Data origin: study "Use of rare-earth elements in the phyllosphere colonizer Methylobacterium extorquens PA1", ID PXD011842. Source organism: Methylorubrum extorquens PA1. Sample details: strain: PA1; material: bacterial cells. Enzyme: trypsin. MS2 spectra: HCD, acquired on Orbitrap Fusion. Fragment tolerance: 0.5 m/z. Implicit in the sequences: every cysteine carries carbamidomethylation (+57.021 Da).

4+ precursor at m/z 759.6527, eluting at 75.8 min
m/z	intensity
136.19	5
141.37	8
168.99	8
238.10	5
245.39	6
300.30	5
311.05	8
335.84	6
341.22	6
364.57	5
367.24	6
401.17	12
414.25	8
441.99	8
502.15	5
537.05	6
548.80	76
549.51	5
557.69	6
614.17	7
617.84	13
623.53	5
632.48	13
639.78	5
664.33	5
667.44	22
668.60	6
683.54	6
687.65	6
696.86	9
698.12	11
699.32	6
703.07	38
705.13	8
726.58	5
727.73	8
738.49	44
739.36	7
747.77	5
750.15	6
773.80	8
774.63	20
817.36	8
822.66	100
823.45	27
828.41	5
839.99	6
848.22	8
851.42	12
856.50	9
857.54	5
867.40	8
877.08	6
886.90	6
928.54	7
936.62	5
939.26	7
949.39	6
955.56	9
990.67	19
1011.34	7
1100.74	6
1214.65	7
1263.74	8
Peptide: TADGLRIEPFYEPAAAVAQPVRAPGPWR [0.99]
Modifications: none
Formula: C139H211N39O38
Precursor error: +1.3 ppm
Share of listed intensity explained: 52%
Bond coverage: 12 of 27
Precursor neutral mass: 3034.582 Da
Labelled peaks:
136.19	5	immonium Y
141.37	8	?
168.99	8	?
238.10	5	?
245.39	6	?
300.30	5	?
311.05	8	?
335.84	6	?
341.22	6	?
364.57	5	?
367.24	6	?
401.17	12	?
414.25	8	?
441.99	8	?
502.15	5	?
537.05	6	?
548.80	76	y16 3+
549.51	5	?
557.69	6	?
614.17	7	b6
617.84	13	y11 2+
623.53	5	?
632.48	13	b11 2+
639.78	5	?
664.33	5	?
667.44	22	y12 2+
668.60	6	?
683.54	6	y6
687.65	6	?
696.86	9	b12 2+
698.12	11	?
699.32	6	?
703.07	38	y13 2+
705.13	8	?
726.58	5	?
727.73	8	y20 3+
738.49	44	y14 2+
739.36	7	?
747.77	5	?
750.15	6	?
773.80	8	y15 2+
774.63	20	?
817.36	8	?
822.66	100	y16 2+
823.45	27	?
828.41	5	?
839.99	6	?
848.22	8	?
851.42	12	?
856.50	9	b8
857.54	5	b8 M+1
867.40	8	?
877.08	6	?
886.90	6	?
928.54	7	?
936.62	5	?
939.26	7	?
949.39	6	?
955.56	9	y26 3+
990.67	19	?
1011.34	7	?
1100.74	6	b10
1214.65	7	?
1263.74	8	b11